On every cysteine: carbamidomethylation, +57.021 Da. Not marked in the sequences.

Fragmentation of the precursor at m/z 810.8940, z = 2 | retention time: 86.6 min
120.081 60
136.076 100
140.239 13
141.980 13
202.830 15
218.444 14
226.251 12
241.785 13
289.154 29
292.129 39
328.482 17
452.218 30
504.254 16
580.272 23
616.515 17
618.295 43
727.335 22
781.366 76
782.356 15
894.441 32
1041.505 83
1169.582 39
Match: (+27.99)-IFYQFLYNNNTR (0.90)
PTMs: formylation on the N-terminus | Monoisotopic mass: 1619.7732 Da | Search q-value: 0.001
Annotated peaks: 504.254 -> y4 | 618.295 -> y5 +N | 781.366 -> y6 +Y | 894.441 -> y7 +L | 1041.505 -> y8 +F | 1169.582 -> y9 +Q | 289.154 -> b2 +(+27.99)-IF | 452.218 -> b3 +Y | 580.272 -> b4 +Q | 727.335 -> b5 +F | 292.129 -> YQ internal | 120.081 -> Imm-F | 136.076 -> Imm-Y

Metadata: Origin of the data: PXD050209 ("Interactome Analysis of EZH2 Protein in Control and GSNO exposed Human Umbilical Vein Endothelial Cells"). Taxon: Homo sapiens. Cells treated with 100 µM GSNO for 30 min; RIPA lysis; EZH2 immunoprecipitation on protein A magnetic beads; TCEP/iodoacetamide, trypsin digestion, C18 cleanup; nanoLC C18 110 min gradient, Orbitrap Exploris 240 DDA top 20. Sample details: strain: HUVEC; material: endothelial cell lysate; extract: EZH2 immunoprecipitate; treatment: GSNO; dose: 100 µM. Proteolytic enzyme: trypsin. Mass spectrometer: Orbitrap Exploris 240. Fragmentation method: HCD.